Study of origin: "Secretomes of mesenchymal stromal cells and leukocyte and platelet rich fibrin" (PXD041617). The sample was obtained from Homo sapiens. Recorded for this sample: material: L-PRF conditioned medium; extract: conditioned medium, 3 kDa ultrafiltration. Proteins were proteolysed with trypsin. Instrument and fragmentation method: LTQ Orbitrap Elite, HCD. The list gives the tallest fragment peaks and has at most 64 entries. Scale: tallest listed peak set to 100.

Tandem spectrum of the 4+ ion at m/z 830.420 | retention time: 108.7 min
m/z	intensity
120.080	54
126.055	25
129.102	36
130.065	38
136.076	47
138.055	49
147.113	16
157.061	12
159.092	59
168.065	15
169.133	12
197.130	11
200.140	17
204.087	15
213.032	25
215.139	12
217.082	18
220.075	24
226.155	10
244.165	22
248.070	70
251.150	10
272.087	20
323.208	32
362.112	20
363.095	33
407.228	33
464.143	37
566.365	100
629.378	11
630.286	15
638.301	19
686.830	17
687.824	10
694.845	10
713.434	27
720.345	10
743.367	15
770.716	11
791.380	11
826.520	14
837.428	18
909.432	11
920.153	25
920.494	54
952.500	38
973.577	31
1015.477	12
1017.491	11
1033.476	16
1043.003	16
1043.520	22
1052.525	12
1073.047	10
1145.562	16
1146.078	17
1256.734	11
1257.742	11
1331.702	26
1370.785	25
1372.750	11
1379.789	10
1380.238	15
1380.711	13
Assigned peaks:
y1 147.113
y2 244.165
y5 566.365
y6 713.434
y7 826.520
y8 973.577
y11 1256.734
y13 1370.785
y25(3+) 920.153
y26(3+) 952.500
b2 248.070
b3 363.095
b4 464.143
y1-H2O 129.102
y2-H2O 226.155
a2 220.075
PPK internal 323.208
imm. F 120.080
y25(3+) isotope 920.494
y11 isotope 1257.742
Possible identities:
* SC[+57.0215]DTPPPC[+57.0215]PRC[+57.0215]PAPELLGGPSVFLFPPKPK, 90%
Modified residues: carbamidomethylation on C2, carbamidomethylation on C8 and carbamidomethylation on C11
Chemical formula: C150H232N38O41S3
Calculated mass: 3317.6399 Da
Cleavages seen: 12 of 29
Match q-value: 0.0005
From protein: Immunoglobulin heavy constant gamma 3 (IGHG3, P01860)
Protein positions: 149-178